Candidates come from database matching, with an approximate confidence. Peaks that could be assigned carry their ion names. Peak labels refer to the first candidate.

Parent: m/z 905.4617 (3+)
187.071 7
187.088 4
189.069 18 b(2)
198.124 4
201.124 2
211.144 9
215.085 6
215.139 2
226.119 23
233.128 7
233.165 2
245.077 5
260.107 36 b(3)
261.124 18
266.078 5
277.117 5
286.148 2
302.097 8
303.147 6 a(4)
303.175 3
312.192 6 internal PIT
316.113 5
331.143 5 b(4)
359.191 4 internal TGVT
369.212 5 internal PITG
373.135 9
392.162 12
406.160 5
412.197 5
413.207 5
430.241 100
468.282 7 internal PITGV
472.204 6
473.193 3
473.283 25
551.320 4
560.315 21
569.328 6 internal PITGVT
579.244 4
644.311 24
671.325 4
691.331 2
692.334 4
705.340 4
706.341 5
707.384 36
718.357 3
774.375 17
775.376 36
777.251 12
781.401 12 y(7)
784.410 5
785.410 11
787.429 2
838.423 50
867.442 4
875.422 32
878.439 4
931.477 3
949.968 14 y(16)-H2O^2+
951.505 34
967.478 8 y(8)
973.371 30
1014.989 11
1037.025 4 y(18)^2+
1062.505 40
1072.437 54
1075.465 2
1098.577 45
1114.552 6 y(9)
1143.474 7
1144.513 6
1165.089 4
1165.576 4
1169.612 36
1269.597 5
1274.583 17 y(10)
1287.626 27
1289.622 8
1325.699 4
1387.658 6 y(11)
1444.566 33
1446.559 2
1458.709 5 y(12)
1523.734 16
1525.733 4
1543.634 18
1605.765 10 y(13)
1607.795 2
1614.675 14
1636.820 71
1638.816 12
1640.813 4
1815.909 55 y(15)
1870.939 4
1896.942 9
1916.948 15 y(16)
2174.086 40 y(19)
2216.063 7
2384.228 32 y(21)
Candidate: GMAAPITGVTPIFAIC(cam)FWGFNMGKK
Match confidence: 0.99
Modified residues: carbamidomethylation on C16
Elemental formula: C127H192N30O30S3
Explained intensity: 23%
Order not shown by the fragments: G1-M2, P5-I6, G8-V9, P11-I12, G19-K25

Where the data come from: Material from Nematostella vectensis was analysed. The peptides come from proteins digested with trypsin. Note that the instrument was Q Exactive. These are deconvoluted peaks, so an ion of higher charge, the precursor included, can appear at its 1+ m/z.